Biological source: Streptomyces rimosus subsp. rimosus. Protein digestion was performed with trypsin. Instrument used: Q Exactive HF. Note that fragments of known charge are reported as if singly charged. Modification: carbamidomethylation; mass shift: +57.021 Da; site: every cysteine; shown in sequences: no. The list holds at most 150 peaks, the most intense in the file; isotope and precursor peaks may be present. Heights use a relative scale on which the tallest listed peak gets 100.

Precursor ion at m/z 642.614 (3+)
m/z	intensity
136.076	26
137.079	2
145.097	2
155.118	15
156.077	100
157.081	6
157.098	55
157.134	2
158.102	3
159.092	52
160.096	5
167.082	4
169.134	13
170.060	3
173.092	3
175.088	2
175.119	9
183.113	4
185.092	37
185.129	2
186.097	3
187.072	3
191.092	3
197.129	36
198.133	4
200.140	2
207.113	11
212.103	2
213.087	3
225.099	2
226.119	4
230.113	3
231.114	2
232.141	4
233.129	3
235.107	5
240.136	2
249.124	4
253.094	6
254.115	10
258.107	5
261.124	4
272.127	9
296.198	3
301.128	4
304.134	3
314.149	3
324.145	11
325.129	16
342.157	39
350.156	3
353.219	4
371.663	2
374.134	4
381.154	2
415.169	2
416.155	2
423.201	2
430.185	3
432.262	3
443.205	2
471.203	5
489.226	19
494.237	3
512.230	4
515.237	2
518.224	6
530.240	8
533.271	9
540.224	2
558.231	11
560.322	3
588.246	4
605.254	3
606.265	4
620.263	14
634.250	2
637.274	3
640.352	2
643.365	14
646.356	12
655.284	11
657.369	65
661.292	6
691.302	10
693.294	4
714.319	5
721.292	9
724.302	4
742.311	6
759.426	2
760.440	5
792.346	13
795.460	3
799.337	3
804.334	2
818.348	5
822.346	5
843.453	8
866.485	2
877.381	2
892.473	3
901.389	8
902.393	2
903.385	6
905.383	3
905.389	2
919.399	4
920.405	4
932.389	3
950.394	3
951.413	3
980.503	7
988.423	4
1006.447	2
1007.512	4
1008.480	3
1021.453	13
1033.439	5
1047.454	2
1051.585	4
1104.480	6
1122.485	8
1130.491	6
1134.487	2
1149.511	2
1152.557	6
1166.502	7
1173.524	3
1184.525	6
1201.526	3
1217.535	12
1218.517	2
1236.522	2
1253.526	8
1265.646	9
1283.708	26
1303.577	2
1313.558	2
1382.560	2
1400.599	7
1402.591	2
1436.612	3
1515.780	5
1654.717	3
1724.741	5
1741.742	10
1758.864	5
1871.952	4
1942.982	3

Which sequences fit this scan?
{"SPSFADHYTQTAMFWH": "confident, 99%"}

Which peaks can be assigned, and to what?
imm. Y (136.08), imm. Y 13C (137.08), TA-CO internal (145.10), y1 (156.08), y1 13C (157.08), a2 (157.10), a2 13C (158.10), imm. W (159.09), imm. W 13C (160.10), b2-H2O (167.08), TA internal (173.09), b2 (185.09), b2 13C (186.10), AD internal (187.07), SF-CO internal (207.11), TQ-H2O internal (212.10), DH-CO internal (225.10), TQ internal (230.11), SF internal (235.11), DH internal (253.09), b3-H2O (254.12), b3 (272.13), HY internal (301.13), TAM internal (304.13), y2-H2O (324.15), y2 (342.16), AMF internal (350.16), b7²⁺ (371.66), DHY internal (416.16), y3 (489.23), PSFAD internal (518.22), b6 (605.25), y4 (620.26), PSFADH internal (655.28), y10²⁺ (661.29), y5 (691.30), a7 (714.32), b7-H2O (724.30), b7 (742.31), y6 (792.35), b15-NH3²⁺ (877.38), y7-NH3 (903.39), b8 (905.38), y7 (920.41), b9-H2O (988.42), y8 (1021.45), b10 (1134.49), y9-H2O (1166.50), y9 (1184.53), b11-H2O (1217.54), b11-NH3 (1218.52), y10-H2O (1303.58), y11 (1436.61), y13 (1654.72), y14-NH3 (1724.74), y14 (1741.74)

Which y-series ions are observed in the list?
y1, y2, y3, y4, y5, y6, y7, y8, y9, y10, y11, y13 and y14.

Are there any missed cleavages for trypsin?
No site was missed.